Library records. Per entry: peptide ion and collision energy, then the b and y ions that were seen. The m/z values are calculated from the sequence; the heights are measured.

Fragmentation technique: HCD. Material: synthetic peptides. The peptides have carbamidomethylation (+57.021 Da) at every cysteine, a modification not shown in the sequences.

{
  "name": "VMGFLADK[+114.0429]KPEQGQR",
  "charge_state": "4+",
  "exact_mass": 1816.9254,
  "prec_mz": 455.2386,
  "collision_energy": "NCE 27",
  "ions": [
  {"mz": 175.119, "intensity": 20, "ion": "y1"},
  {"mz": 231.116, "intensity": 70, "ion": "b2"},
  {"mz": 288.138, "intensity": 30, "ion": "b3"},
  {"mz": 357.680, "intensity": 60, "ion": "y6²⁺"},
  {"mz": 360.199, "intensity": 60, "ion": "y3"},
  {"mz": 400.542, "intensity": 20, "ion": "y9³⁺"},
  {"mz": 421.728, "intensity": 50, "ion": "y7²⁺"},
  {"mz": 424.221, "intensity": 50, "ion": "y10³⁺"},
  {"mz": 435.206, "intensity": 30, "ion": "b4"},
  {"mz": 461.916, "intensity": 170, "ion": "y11³⁺"},
  {"mz": 488.258, "intensity": 60, "ion": "y4"},
  {"mz": 510.939, "intensity": 110, "ion": "y12³⁺"},
  {"mz": 529.946, "intensity": 130, "ion": "y13³⁺"},
  {"mz": 542.797, "intensity": 330, "ion": "y8²⁺"},
  {"mz": 548.290, "intensity": 30, "ion": "b5"},
  {"mz": 573.626, "intensity": 140, "ion": "y14³⁺"},
  {"mz": 600.310, "intensity": 390, "ion": "y9²⁺"},
  {"mz": 617.300, "intensity": 20, "ion": "y5"},
  {"mz": 635.829, "intensity": 1000, "ion": "y10²⁺"},
  {"mz": 692.371, "intensity": 590, "ion": "y11²⁺"},
  {"mz": 714.353, "intensity": 370, "ion": "y6"},
  {"mz": 765.905, "intensity": 120, "ion": "y12²⁺"},
  {"mz": 794.416, "intensity": 270, "ion": "y13²⁺"},
  {"mz": 842.448, "intensity": 60, "ion": "y7"}
]
}

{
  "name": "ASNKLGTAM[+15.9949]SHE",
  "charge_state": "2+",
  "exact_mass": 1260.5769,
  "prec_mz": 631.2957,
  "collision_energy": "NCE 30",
  "ions": [
  {"mz": 285.119, "intensity": 160, "ion": "y2"},
  {"mz": 372.151, "intensity": 120, "ion": "y3"},
  {"mz": 401.214, "intensity": 130, "ion": "b4"},
  {"mz": 495.240, "intensity": 80, "ion": "y9²⁺"},
  {"mz": 514.298, "intensity": 390, "ion": "b5"},
  {"mz": 519.187, "intensity": 70, "ion": "y4"},
  {"mz": 552.261, "intensity": 90, "ion": "y10²⁺"},
  {"mz": 557.769, "intensity": 150, "ion": "b11²⁺"},
  {"mz": 571.320, "intensity": 70, "ion": "b6"},
  {"mz": 595.777, "intensity": 110, "ion": "y11²⁺"},
  {"mz": 748.293, "intensity": 1000, "ion": "y7"},
  {"mz": 861.377, "intensity": 530, "ion": "y8"},
  {"mz": 989.472, "intensity": 70, "ion": "y9"}
]
}

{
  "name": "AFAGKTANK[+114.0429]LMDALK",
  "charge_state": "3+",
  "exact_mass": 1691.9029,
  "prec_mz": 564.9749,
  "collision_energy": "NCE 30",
  "ions": [
  {"mz": 147.113, "intensity": 110, "ion": "y1"},
  {"mz": 219.113, "intensity": 220, "ion": "b2"},
  {"mz": 260.197, "intensity": 40, "ion": "y2"},
  {"mz": 290.150, "intensity": 30, "ion": "b3"},
  {"mz": 331.234, "intensity": 60, "ion": "y3"},
  {"mz": 446.261, "intensity": 40, "ion": "y4"},
  {"mz": 466.765, "intensity": 10, "ion": "y7²⁺"},
  {"mz": 523.787, "intensity": 10, "ion": "y8²⁺"},
  {"mz": 559.305, "intensity": 20, "ion": "y9²⁺"},
  {"mz": 577.301, "intensity": 110, "ion": "y5"},
  {"mz": 609.829, "intensity": 20, "ion": "y10²⁺"},
  {"mz": 647.351, "intensity": 10, "ion": "b7"},
  {"mz": 673.877, "intensity": 70, "ion": "y11²⁺"},
  {"mz": 690.385, "intensity": 100, "ion": "y6"},
  {"mz": 702.387, "intensity": 300, "ion": "y12²⁺"},
  {"mz": 737.906, "intensity": 1000, "ion": "y13²⁺"},
  {"mz": 761.394, "intensity": 10, "ion": "b8"},
  {"mz": 811.440, "intensity": 110, "ion": "y14²⁺"},
  {"mz": 932.523, "intensity": 30, "ion": "y7"},
  {"mz": 1046.566, "intensity": 30, "ion": "y8"},
  {"mz": 1117.603, "intensity": 30, "ion": "y9"},
  {"mz": 1218.651, "intensity": 50, "ion": "y10"}
]
}

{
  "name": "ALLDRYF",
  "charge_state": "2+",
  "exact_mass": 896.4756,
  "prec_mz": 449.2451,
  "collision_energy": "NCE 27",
  "ions": [
  {"mz": 166.086, "intensity": 30, "ion": "y1"},
  {"mz": 185.128, "intensity": 200, "ion": "b2"},
  {"mz": 357.184, "intensity": 50, "ion": "y5²⁺"},
  {"mz": 413.727, "intensity": 20, "ion": "y6²⁺"},
  {"mz": 485.251, "intensity": 50, "ion": "y3"},
  {"mz": 569.341, "intensity": 20, "ion": "b5"},
  {"mz": 600.278, "intensity": 270, "ion": "y4"},
  {"mz": 713.362, "intensity": 1000, "ion": "y5"},
  {"mz": 732.404, "intensity": 20, "ion": "b6"},
  {"mz": 826.446, "intensity": 50, "ion": "y6"}
]
}